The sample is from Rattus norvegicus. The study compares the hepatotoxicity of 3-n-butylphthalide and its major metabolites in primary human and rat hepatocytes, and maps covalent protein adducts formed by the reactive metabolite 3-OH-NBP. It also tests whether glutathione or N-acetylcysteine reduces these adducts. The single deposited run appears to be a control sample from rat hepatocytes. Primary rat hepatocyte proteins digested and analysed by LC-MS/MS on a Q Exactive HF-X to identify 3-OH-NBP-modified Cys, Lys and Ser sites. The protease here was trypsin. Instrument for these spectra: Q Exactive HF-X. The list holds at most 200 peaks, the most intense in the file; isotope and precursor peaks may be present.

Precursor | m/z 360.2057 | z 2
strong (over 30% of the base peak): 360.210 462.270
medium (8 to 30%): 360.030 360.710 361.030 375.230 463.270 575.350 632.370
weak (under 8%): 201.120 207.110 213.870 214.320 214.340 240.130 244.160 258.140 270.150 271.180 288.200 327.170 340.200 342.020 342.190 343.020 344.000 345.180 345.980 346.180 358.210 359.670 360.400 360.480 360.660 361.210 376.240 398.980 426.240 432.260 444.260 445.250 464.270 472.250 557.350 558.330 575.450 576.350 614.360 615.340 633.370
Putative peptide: SGISSIR (confidence 99%)
Mods: none
Formula: C29H54N10O11
Mass error: -0.7 ppm
Intensity explained: 55%
Bonds covered: 5 of 6
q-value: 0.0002
Residues the ladder does not order: I6-R7
Assignments: 288.200: y2, 375.230: y3, 462.270: y4, 575.350: y5, 632.370: y6, 258.140: b3, 345.180: b4, 271.180: y2-NH3, 358.210: y3-NH3, 444.260: y4-H2O, 557.350: y5-H2O, 558.330: y5-NH3, 614.360: y6-H2O, 615.340: y6-NH3, 240.130: b3-H2O, 327.170: b4-H2O, 201.120: internal IS, 463.270: y4 iso1, 464.270: y4 iso2, 576.350: y5 iso1, 633.370: y6 iso1